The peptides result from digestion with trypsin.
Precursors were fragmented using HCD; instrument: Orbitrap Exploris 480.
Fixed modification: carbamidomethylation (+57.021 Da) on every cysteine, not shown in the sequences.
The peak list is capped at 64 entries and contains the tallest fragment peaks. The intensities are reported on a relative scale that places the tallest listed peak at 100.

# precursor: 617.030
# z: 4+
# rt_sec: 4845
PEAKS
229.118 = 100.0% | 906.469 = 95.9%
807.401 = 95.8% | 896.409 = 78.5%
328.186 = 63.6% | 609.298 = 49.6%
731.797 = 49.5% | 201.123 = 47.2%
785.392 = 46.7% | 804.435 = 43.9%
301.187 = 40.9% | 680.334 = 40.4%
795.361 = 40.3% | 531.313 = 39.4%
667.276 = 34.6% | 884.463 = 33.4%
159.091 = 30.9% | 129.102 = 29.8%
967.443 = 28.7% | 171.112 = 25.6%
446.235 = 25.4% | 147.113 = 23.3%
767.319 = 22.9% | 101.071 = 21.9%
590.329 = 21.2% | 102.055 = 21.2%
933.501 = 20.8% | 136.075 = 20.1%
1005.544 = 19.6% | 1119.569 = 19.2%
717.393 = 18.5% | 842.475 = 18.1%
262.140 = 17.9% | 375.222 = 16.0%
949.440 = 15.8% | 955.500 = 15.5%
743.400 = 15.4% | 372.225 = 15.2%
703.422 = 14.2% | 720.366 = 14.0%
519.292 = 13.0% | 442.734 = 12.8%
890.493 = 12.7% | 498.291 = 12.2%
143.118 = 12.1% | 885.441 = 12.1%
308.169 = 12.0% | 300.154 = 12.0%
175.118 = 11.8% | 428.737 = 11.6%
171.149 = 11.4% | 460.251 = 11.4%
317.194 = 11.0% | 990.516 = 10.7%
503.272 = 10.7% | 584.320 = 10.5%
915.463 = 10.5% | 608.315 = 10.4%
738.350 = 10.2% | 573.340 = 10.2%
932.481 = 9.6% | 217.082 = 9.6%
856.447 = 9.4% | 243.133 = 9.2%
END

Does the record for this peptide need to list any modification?
Yes, oxidation on M8.

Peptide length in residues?
Residues: 21.

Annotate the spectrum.
147.11 = y1; 262.14 = y2; 375.22 = y3; 531.31 = y5; 717.39 = y6; 932.48 = y8; 738.35 = b6; 667.28 = b11²⁺; 731.80 = b12²⁺; 767.32 = b13²⁺; 129.10 = y1-H2O; 915.46 = y8-NH3; 101.07 = imm Q; 102.06 = imm E; 159.09 = imm W

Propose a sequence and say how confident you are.
TLDRDHFM[Oxidation]DADEAQSWGVIDK [very strong]
Another precursor seems to contribute: GLHYLSNVATDAYEAAR, charge 3, m/z 617.64; its peaks: 171.11 = b2; 175.12 = y1; 308.17 = b3; 317.19 = y3; 446.24 = y4; 584.32 = b5; 609.30 = y5; 680.33 = y6; 785.39 = b7; 795.36 = y7; 884.46 = b8; 896.41 = y8; 955.50 = b9; 967.44 = y9